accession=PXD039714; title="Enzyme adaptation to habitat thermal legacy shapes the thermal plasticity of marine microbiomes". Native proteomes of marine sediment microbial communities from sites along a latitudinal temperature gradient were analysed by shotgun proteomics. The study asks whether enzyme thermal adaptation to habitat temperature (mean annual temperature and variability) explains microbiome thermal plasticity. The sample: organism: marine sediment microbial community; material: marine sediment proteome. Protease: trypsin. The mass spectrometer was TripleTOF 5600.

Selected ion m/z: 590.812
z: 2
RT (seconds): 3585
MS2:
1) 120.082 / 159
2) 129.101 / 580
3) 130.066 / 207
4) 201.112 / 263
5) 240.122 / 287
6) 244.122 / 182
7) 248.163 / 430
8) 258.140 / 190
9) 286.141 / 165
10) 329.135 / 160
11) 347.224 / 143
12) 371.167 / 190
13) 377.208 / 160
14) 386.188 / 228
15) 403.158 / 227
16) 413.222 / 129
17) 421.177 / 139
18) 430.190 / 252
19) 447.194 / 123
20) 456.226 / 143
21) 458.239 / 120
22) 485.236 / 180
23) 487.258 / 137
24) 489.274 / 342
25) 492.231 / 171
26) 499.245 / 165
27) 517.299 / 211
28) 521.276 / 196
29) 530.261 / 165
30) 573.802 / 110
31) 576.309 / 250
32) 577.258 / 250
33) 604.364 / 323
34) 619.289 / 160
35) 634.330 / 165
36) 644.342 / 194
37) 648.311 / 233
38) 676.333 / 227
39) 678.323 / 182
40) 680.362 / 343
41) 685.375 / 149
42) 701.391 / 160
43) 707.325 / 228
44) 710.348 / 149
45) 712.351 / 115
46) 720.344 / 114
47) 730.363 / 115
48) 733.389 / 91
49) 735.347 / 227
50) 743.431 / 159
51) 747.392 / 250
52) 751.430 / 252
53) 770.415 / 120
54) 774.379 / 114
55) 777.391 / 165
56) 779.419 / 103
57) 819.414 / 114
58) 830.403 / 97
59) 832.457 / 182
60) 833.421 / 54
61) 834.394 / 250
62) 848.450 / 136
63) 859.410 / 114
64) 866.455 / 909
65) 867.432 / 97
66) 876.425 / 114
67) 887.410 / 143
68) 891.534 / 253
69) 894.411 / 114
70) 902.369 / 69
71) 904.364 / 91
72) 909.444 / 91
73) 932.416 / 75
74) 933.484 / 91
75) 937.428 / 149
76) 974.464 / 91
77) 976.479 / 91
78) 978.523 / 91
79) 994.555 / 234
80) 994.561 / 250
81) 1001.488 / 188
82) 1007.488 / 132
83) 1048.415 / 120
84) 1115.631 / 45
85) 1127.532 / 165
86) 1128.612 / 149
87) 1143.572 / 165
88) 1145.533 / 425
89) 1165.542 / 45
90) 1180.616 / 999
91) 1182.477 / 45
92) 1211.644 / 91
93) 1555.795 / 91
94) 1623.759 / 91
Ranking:
#1 GEKDFSAVVTK | 0.99
Calculated monoisotopic mass: 1179.6136 Da; Intensity explained: 28%; Residues whose order the peaks leave open: G1-E2, S6-V8, T10-K11
Fragment assignments: y2 = 248.163, y3 = 347.224, y6 = 604.364, y7 = 751.430, y8 = 866.455, y9 = 994.555, b4 = 430.190, b5 = 577.258, b8 = 834.394, y1-H2O = 129.101, y8-H2O = 848.450, p = 1180.616, Imm-F = 120.082